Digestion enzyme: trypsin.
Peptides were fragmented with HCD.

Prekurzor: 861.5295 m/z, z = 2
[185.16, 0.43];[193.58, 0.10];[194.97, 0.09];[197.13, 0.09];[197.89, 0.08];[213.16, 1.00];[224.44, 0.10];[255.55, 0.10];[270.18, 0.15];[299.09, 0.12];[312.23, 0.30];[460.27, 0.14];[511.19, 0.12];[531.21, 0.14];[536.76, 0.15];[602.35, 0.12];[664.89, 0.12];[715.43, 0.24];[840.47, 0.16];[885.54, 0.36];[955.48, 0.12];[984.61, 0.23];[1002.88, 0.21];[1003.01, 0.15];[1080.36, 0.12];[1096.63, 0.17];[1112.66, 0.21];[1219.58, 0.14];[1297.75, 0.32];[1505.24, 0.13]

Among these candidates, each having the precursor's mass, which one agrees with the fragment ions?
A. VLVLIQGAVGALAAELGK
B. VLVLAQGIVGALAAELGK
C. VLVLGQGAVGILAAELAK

The answer is VLVLGQGAVGILAAELAK, option C. Tally of matched b and y ions: 3 for A, 3 for B and 9 for C.

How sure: very strong, 99%
Peak annotations: a2 = 185.16, b2 = 213.16, VLG internal = 270.18, b3 = 312.23, y4 = 460.27, y6 = 602.35, y7 = 715.43, y9 = 885.54, y10 = 984.61, y12 = 1112.66, y14 = 1297.75